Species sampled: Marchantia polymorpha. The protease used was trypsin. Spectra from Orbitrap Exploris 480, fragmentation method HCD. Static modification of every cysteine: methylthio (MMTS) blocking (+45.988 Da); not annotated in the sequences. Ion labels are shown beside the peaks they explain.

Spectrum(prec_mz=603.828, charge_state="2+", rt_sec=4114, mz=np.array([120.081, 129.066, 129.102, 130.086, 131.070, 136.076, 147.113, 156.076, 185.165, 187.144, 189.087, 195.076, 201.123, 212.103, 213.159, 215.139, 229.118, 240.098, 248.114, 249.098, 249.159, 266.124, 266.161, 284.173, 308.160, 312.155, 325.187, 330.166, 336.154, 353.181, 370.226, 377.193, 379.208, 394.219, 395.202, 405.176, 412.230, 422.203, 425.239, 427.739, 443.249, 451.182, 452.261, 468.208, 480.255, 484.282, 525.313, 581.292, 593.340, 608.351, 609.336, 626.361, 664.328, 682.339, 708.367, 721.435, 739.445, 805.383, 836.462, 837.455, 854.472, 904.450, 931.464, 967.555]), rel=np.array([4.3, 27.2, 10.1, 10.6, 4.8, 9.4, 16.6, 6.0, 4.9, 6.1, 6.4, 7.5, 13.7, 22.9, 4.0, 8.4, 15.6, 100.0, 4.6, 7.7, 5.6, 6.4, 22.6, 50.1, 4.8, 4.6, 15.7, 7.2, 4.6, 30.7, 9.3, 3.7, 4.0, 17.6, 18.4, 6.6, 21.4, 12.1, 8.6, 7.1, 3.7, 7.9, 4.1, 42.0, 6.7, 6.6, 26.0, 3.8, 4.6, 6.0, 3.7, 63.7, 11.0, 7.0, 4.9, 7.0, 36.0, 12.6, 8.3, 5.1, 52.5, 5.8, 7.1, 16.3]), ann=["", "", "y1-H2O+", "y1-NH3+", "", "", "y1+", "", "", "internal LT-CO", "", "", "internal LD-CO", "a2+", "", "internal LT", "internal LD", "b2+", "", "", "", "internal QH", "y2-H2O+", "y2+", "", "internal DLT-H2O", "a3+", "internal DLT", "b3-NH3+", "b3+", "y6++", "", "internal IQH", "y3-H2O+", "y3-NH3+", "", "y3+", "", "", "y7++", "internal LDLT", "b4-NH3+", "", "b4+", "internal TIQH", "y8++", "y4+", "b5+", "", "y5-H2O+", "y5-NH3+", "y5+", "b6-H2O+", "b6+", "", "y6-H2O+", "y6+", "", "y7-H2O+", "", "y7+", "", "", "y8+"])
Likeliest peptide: [Gln->pyro-Glu]-QQLDLTIQHK
Confidence: almost certain
Competing matches: none close
Modified residues: cyclisation to pyroglutamate on the N-terminus; Chemical formula: C53H87N15O17; Residues whose order the peaks leave open: Q1-Q2